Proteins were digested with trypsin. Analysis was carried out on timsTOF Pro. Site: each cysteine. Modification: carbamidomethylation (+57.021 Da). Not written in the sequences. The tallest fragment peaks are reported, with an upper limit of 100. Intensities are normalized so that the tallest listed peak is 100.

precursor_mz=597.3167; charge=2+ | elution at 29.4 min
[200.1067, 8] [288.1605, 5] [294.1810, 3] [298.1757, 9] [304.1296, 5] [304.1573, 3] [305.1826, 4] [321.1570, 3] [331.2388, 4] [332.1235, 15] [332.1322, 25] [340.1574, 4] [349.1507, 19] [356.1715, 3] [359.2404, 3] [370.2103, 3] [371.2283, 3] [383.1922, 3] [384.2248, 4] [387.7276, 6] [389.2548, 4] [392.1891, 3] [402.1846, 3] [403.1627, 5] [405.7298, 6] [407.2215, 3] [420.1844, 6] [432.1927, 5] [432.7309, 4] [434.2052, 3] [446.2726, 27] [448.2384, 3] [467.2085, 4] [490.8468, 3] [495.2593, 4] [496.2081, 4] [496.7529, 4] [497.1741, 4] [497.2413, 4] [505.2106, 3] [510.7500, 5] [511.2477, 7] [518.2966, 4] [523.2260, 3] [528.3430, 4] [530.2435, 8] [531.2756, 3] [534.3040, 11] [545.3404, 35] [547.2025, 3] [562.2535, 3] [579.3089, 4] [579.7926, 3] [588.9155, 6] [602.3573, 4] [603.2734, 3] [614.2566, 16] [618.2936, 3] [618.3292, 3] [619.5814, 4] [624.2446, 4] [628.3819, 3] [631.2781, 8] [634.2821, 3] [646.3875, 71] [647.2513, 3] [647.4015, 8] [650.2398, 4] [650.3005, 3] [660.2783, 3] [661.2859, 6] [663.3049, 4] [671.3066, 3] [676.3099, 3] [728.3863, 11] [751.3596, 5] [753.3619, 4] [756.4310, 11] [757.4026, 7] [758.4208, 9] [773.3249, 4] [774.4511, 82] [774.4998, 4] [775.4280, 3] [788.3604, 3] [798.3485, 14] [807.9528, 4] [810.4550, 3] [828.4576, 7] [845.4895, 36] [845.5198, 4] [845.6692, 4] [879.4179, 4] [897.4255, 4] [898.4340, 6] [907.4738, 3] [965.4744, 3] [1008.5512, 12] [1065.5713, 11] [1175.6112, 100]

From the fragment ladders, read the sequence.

In neutral form, the 2+ precursor at m/z 597.3167 has a mass of 1192.619 Da.

We read the y series from the C-terminus, starting from water plus a proton (19.018):
y 359.2404: +340.2226 = an unassigned stretch
y 446.2726: +87.0322 = S
y 545.3404: +99.0678 = V
y 646.3875: +101.0471 = T
y 774.4511: +128.0636 = Q
y 845.4895: +71.0384 = A
y 1008.5512: +163.0617 = Y
y 1065.5713: +57.0201 = G
Step from the final y ion to the whole peptide (MH+): 128.05 = Q

b series | from N-terminus | start H+ (1.007):
b 349.1507: +348.1434 = an unassigned stretch
b 420.1844: +71.0337 = A

That gives QGYAQTVS[gap 340.2226]; these steps do not settle the rest.

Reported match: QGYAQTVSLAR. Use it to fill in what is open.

340.2226: LAR, 340.222 by calculation
The whole peptide comes to 1192.620 Da, against 1192.619 measured.

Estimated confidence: 0.99
Peak identities: a3 = 321.1570; b3-NH3 = 332.1235; b3 = 349.1507; y3 = 359.2404; internal VSLA = 371.2283; y7²⁺ = 387.7276; b4-NH3 = 403.1627; b4 = 420.1844; y4 = 446.2726; y5 = 545.3404; y6-H2O = 628.3819; b6-H2O = 631.2781; y6 = 646.3875; y7-H2O = 756.4310; y7 = 774.4511; y8-NH3 = 828.4576; y8 = 845.4895; y9 = 1008.5512; y10 = 1065.5713